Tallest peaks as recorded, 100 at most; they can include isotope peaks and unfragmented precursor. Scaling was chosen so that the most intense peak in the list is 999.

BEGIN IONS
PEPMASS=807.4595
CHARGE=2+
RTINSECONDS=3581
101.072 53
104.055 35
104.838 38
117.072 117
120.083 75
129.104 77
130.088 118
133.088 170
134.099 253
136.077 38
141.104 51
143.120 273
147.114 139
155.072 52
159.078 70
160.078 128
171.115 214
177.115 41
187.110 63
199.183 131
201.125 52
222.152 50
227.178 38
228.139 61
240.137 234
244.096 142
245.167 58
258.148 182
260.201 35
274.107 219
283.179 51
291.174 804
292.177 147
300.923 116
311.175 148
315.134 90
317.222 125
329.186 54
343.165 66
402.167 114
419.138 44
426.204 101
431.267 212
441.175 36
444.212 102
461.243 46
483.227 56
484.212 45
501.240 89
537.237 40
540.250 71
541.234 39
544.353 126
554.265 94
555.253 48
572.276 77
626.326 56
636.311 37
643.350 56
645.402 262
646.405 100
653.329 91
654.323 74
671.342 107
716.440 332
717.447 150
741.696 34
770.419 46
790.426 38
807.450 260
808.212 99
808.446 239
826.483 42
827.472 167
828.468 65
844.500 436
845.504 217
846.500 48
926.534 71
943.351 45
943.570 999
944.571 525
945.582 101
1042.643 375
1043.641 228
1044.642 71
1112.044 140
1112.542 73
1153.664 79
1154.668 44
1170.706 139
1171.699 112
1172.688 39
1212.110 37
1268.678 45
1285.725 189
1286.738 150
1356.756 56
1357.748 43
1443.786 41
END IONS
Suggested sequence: GLSADQVVQATLNGLK
ID confidence: 0.99
Modified residues: none; Molecular formula: C69H120N20O24; Monoisotopic mass: 1612.8784 Da; Taxon: Carnobacterium maltaromaticum; Observed mass: 1612.904 Da; Order not fixed by the main ion series: G1-L2
Annotation:
- y_1, 147.114
- y_2, 260.201
- y_3, 317.222
- y_4, 431.267
- y_5, 544.353
- y_6, 645.402
- y_7, 716.440
- y_8, 844.500
- y_9, 943.570
- y_10, 1042.643
- y_11, 1170.706
- y_12, 1285.725
- y_13, 1356.756
- y_14, 1443.786
- b_2, 171.115
- b_3, 258.148
- b_4, 329.186
- b_5, 444.212
- b_6, 572.276
- b_7, 671.342
- b_8, 770.419
- y_1-H2O, 129.104
- y_1-NH3, 130.088
- y_8-H2O, 826.483
- y_8-NH3, 827.472
- y_9-NH3, 926.534
- y_11-NH3, 1153.664
- b_3-H2O, 240.137
- b_4-H2O, 311.175
- b_5-H2O, 426.204
- b_6-H2O, 554.265
- b_6-NH3, 555.253
- b_7-H2O, 653.329
- b_7-NH3, 654.323
- a_2, 143.120
- a_7, 643.350
- int(SA), 159.078
- int(LS), 201.125
- int(QV), 228.139
- int(DQ), 244.096
- int(SAD), 274.107
- int(ADQ), 315.134
- int(DQV), 343.165
- int(SADQ), 402.167
- immonium Q, 101.072
- y_6 iso1, 646.405
- y_7 iso1, 717.447
- y_8-NH3 iso1, 828.468
- y_8 iso1, 845.504
- y_8 iso2, 846.500
- y_9 iso1, 944.571
- y_9 iso2, 945.582
- y_10 iso1, 1043.641
- y_10 iso2, 1044.642
- y_11-NH3 iso1, 1154.668
- y_11 iso1, 1171.699
- y_12 iso1, 1286.738
- y_13 iso1, 1357.748

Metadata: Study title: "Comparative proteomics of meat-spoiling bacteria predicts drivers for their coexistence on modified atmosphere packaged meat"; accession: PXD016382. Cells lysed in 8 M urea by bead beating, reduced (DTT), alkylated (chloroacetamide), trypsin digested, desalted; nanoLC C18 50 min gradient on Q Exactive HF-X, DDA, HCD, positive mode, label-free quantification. Conditions of this sample: material: bacterial cells; medium: meat simulation medium; time: exponential growth phase. Proteins were digested with trypsin. Fragmentation by HCD; spectra measured on Q Exactive HF-X.